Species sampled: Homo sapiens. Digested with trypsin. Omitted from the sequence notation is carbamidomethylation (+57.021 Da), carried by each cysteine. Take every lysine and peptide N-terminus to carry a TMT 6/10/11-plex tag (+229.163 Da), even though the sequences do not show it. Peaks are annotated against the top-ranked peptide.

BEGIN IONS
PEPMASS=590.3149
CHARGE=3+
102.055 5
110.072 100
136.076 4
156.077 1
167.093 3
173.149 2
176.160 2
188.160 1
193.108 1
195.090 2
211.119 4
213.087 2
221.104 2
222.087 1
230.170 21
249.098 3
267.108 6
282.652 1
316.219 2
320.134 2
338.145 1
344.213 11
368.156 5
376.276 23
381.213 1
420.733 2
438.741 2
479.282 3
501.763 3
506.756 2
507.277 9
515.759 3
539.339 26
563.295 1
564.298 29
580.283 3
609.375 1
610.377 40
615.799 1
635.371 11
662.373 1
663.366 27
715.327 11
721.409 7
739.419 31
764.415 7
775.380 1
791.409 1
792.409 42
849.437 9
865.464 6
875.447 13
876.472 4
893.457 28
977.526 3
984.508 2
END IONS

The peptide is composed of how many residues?
Residues: 11.

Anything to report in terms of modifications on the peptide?
No reportable modification.

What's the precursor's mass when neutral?
(m/z − 1.00728) × 3 = 1767.923 Da.

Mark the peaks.
376.276 [y1] | 539.339 [y2] | 610.377 [y3] | 739.419 [y4] | 876.472 [y5] | 438.741 [y5²⁺] | 977.526 [y6] | 344.213 [b1] | 507.277 [b2] | 564.298 [b3] | 663.366 [b4] | 792.409 [b5] | 893.457 [b6] | 515.759 [b7²⁺] | 580.283 [b8²⁺] | 615.799 [b9²⁺] | 721.409 [y4-H2O] | 775.380 [b5-NH3] | 875.447 [b6-H2O] | 506.756 [b7-H2O²⁺] | 316.219 [a1] | 479.282 [a2] | 635.371 [a4] | 764.415 [a5] | 865.464 [a6] | 249.098 [int. HE-H2O] | 267.108 [int. HE] | 320.134 [int. HEA-H2O] | 338.145 [int. HEA] | 368.156 [int. ETH] | 102.055 [immonium E] | 110.072 [immonium H] | 136.076 [immonium Y] | 230.170 [whole tag]

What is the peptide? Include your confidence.
NYGVETHEAYK
ID confidence: 99%
Alternatives: none found

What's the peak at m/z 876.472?
Assignment for m/z 876.472: y5, i.e. the last 5 residues (HEAYK), charge 1+.